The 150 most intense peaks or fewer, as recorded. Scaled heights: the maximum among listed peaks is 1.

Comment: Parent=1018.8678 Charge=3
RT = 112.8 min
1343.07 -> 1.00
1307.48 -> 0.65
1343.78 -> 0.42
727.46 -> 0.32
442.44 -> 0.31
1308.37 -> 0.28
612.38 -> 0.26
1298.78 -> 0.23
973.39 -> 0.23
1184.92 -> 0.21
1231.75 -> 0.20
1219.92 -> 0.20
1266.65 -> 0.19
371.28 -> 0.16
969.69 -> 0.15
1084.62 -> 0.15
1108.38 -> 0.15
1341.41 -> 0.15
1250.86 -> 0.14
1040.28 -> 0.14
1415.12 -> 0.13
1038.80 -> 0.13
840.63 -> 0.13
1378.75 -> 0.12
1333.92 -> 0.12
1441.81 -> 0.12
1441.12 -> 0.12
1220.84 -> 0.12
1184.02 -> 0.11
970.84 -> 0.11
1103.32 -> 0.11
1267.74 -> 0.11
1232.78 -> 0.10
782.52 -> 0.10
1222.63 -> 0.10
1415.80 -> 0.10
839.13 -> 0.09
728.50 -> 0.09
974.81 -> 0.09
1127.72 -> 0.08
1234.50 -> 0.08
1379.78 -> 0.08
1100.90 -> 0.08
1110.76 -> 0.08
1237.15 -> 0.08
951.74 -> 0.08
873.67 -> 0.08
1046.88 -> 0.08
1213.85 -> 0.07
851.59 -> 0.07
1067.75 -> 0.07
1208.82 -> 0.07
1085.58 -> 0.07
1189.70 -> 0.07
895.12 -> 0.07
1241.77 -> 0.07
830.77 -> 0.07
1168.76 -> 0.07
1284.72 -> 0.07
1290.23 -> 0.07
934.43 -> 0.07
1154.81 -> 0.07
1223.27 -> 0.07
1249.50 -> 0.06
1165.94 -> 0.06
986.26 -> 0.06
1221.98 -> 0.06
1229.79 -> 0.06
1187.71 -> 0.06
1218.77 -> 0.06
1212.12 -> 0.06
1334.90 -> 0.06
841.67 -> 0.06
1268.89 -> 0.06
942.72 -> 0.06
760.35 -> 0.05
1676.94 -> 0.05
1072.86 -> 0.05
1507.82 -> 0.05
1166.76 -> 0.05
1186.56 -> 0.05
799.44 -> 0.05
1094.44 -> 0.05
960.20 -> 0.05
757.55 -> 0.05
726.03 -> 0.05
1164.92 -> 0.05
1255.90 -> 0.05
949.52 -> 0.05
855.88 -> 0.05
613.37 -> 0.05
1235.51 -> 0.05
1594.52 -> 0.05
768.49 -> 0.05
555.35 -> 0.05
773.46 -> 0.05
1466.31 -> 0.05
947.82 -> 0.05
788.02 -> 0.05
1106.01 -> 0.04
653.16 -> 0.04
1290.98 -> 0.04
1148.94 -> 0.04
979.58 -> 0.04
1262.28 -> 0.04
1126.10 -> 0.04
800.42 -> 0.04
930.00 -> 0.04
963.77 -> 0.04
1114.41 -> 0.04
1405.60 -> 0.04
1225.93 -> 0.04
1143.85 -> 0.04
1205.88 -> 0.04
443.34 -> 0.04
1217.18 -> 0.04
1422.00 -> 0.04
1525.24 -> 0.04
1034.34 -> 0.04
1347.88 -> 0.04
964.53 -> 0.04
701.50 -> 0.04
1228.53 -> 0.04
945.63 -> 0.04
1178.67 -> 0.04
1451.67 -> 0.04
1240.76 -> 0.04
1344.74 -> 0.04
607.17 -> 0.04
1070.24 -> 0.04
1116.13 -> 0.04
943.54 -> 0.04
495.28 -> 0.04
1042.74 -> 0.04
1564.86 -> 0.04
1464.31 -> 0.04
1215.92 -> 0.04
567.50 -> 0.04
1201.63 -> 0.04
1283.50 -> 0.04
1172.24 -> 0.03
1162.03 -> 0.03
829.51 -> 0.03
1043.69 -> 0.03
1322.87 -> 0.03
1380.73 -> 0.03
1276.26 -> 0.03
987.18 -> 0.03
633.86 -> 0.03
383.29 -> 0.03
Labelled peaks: 371.28 (y3); 442.44 (y4); 555.35 (y5); 612.38 (y6); 727.46 (y7); 840.63 (y8); 969.69 (y9); 1084.62 (y10); 1231.75 (y11); 1378.75 (y12); 973.39 (y17(2+)); 1038.80 (y18(2+)); 1184.02 (y20(2+)); 1219.92 (y21(2+)); 1341.41 (y23(2+)); 1415.12 (y24(2+)); 979.58 (b8); 1266.65 (b10); 782.52 (b13(2+)); 1676.94 (b14); 839.13 (b14(2+)); 1108.38 (b18(2+)); 1250.86 (b21(2+)); 1307.48 (b22(2+)); 1343.07 (b23(2+)); 1441.12 (b25(2+)); 1333.92 (b23-H2O(2+)); 443.34 (y4 13C); 613.37 (y6 13C); 728.50 (y7 13C); 841.67 (y8 13C); 970.84 (y9 13C); 1085.58 (y10 13C); 1232.78 (y11 13C); 1267.74 (b10 13C); 1379.78 (y12 13C)
Possible sequences:
  LLFDQAYQMRPSIIFFDEIDGLAPVR, probability 0.90
Molecular formula: C142H216N34O39S
Calculated mass: 3053.5685 Da
Cleavages seen: 19 of 25
Protein match: ATPase family AAA domain-containing protein 2 (ATAD2, Q6PL18)
Residues: 515-540
Order taken from the database: D4-Q5, Y7-Q8, P11-I13, P24-V25

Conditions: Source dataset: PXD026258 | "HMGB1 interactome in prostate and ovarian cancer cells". Sample origin: Homo sapiens. Experimental condition: material: cancer cells. Proteins were cut into peptides with trypsin. These are CID spectra acquired on LTQ Orbitrap Velos. Fragment masses are of low resolution, good to about 0.5 m/z.